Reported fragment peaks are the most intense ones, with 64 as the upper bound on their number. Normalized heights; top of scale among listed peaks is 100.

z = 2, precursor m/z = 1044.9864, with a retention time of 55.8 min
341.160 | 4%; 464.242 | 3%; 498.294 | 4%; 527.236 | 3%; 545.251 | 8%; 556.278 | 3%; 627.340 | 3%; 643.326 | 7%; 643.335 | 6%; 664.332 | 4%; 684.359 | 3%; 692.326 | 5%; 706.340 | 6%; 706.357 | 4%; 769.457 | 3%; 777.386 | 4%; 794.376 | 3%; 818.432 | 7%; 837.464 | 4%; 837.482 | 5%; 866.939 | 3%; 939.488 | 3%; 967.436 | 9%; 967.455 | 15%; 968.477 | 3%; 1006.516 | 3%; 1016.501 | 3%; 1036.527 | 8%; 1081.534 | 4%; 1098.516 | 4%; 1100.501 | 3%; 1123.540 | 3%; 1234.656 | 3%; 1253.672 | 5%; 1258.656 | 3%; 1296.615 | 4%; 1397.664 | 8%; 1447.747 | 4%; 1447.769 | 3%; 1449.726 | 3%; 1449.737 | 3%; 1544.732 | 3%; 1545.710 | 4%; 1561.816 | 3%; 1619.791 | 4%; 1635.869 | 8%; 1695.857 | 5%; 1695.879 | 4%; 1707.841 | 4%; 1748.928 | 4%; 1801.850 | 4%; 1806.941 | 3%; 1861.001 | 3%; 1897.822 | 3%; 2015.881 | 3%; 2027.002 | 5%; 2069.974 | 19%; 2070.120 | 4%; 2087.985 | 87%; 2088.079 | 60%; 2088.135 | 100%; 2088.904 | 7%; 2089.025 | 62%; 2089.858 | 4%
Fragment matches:
* 341.16 = b3-H2O
* 545.25 = b4
* 692.33 = b5
* 967.46 = y8
* 1296.62 = y11
* 1397.66 = y12
* 1544.73 = y13
* 1801.85 = y15
Candidate: WTAWFTTDLPYQDGPYK (prob. 90%)
Theoretical neutral mass: 2087.9629 Da
Bond coverage: 5 of 16
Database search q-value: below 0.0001
Precursor neutral mass: 2087.958 Da

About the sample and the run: The sample analysed here came from Chryseobacterium nematophagum. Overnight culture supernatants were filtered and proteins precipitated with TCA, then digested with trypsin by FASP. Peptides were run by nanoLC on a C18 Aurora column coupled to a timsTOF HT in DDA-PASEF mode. Conditions of this sample: material: culture supernatant (secreted proteins); time: overnight culture; extract: TCA precipitation. For digestion, trypsin was used. MS instrument: timsTOF HT.